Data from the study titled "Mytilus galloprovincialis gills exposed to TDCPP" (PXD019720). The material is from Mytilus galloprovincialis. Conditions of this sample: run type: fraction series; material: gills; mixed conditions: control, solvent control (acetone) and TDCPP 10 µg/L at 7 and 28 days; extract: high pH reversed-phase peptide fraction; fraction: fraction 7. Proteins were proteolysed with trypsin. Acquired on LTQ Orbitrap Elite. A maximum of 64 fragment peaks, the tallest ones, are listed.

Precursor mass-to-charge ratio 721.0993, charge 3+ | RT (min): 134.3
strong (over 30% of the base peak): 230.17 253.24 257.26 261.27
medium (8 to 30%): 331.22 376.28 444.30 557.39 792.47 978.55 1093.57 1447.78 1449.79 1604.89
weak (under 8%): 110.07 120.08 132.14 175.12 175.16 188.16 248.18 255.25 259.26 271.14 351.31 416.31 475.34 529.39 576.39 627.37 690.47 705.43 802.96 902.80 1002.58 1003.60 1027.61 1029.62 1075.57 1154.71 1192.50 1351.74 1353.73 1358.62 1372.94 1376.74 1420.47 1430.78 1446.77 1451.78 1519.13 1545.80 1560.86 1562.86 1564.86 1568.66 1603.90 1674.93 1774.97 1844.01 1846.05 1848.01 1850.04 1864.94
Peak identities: 230.17 [intact tag], 557.39 [b3], 444.30 [b2], 376.28 [y1], 331.22 [b1], 978.55 [y6], 1604.89 [y10], 792.47 [y5], 1093.57 [y7], 529.39 [a3], 416.31 [a2], 627.37 [internal PGK[TMT6plex]D], 576.39 [y3], 802.96 [y10 2+], 705.43 [y4], 475.34 [y2]
Match: [TMT6plex]-TLLPGK[TMT6plex]DWSETVK[TMT6plex], 99%
Calculated monoisotopic mass: 2160.2763 Da
Matched intensity: 32%
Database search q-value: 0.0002
Order not fixed by the main ion series: P4-K6